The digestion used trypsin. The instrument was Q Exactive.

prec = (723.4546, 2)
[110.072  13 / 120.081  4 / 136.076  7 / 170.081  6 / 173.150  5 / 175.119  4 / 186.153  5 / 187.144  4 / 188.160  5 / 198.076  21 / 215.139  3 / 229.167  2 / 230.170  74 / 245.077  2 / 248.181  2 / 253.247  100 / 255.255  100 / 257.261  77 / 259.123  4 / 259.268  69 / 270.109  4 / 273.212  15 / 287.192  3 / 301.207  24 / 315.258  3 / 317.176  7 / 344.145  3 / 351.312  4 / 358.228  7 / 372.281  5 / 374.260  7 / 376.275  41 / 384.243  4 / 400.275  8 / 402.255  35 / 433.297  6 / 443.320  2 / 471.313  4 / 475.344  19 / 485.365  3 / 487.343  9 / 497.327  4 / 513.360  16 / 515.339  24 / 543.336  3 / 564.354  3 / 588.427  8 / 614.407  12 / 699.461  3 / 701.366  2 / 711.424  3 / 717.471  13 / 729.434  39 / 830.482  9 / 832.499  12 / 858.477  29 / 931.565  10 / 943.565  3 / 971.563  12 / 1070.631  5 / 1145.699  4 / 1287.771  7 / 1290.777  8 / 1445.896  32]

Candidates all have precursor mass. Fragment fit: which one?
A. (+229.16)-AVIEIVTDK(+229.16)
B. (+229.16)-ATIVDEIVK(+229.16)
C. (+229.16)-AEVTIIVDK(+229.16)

(B)

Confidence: 99%
Peak labels:
230.170,cleaved tag
273.212,a1+
301.207,b1+
344.145,int VDE
374.260,a2+
376.275,y1+
384.243,b2-H2O+
402.255,b2+
475.344,y2+
487.343,a3+
497.327,b3-H2O+
515.339,b3+
588.427,y3+
614.407,b4+
699.461,y4-H2O+
711.424,b5-H2O+
717.471,y4+
729.434,b5+
830.482,a6+
832.499,y5+
858.477,b6+
931.565,y6+
943.565,a7+
971.563,b7+
1070.631,b8+
1145.699,y8+
1445.896,prec+